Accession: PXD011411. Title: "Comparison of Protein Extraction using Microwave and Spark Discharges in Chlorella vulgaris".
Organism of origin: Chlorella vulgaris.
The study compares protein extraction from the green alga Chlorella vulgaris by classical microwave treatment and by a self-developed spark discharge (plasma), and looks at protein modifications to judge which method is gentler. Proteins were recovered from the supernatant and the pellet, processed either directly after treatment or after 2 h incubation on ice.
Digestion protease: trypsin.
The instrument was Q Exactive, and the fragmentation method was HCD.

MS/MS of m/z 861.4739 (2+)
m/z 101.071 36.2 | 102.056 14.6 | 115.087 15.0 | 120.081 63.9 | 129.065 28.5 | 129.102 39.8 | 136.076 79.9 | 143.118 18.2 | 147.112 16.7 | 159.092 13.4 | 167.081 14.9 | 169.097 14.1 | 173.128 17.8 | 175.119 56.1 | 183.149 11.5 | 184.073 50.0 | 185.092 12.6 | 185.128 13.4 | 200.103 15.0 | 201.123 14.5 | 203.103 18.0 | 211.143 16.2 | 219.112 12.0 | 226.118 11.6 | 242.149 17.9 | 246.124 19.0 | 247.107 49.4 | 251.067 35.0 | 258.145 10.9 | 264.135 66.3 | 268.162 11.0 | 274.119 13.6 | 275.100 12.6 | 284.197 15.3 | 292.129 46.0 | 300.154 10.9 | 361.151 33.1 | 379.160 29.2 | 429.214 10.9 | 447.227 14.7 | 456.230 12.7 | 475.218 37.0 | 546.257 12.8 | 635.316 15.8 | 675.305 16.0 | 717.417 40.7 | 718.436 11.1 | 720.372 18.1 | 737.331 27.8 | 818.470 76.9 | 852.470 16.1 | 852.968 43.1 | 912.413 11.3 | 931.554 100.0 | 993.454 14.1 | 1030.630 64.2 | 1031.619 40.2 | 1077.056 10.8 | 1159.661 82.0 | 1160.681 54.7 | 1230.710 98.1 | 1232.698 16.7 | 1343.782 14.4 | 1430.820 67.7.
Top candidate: QYSIAEVLTTSLLQR
Conf.: 99%
Modifications: none
Formula: C76H128N20O25
Explained intensity: 61%
Protein's organism: Chlorella vulgaris
Measured neutral mass: 1720.933 Da
Peak identities: a1 at 101.071, imm E at 102.056, imm Y at 136.076, internal SI-CO at 173.128, y1 at 175.119, internal TT-H2O at 185.092, internal IA at 185.128, internal SI at 201.123, internal TT at 203.103, internal LQ at 242.149, a2 at 264.135, b2-H2O at 274.119, b2-NH3 at 275.100, b2 at 292.129, internal AEV at 300.154, b3-H2O at 361.151, b3 at 379.160, b4-NH3 at 475.218, b5-NH3 at 546.257, b6-NH3 at 675.305, y6 at 717.417, y7 at 818.470, precursor-H2O²⁺ at 852.470, precursor-NH3²⁺ at 852.968, y8 at 931.554, y9 at 1030.630, y10 at 1159.661, y11 at 1230.710, y12 at 1343.782, y13 at 1430.820